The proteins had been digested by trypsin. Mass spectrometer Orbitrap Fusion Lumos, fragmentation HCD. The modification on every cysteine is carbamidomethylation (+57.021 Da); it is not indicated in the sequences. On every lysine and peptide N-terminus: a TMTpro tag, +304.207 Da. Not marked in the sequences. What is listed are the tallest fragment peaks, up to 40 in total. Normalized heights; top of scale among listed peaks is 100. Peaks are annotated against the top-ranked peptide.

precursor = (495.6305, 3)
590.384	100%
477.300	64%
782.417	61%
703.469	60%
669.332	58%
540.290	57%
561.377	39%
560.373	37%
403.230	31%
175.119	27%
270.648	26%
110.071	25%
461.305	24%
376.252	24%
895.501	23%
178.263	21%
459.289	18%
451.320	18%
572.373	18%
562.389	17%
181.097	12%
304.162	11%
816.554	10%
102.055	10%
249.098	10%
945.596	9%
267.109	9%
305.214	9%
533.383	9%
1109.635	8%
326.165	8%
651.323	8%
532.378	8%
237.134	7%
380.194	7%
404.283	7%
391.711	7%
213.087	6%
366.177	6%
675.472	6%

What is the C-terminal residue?
R, arginine.

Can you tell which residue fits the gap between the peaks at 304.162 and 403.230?
Measured gap 99.068 versus residue mass 99.068: a match to valine (V).

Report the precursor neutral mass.
1483.870 Da, obtained as 3 × (m/z − 1.00728).

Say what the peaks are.
175.12: y1 +R, 304.16: y2 +E, 403.23: y3 +V, 540.29: y4 +H, 270.65: y4²⁺, 669.33: y5 +E, 782.42: y6 +L, 391.71: y6²⁺, 895.50: y7 +L, 1109.64: y9 +TL, 376.25: b1 +A, 477.30: b2 +T, 590.38: b3 +L, 703.47: b4 +L, 816.55: b5 +L, 945.60: b6 +E, 651.32: y5-H2O, 326.17: y5-H2O²⁺, 459.29: b2-H2O, 572.37: b3-H2O, 562.39: a3, 675.47: a4, 237.13: HV internal, 249.10: EH-H2O internal, 267.11: EH internal, 366.18: EHV internal, 380.19: LEH internal, 102.06: imm. E, 110.07: imm. H, 305.21: whole tag

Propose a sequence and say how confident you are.
1. ATLLLEHVER: 99%

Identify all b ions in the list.
b1, b2, b3, b4, b5 and b6.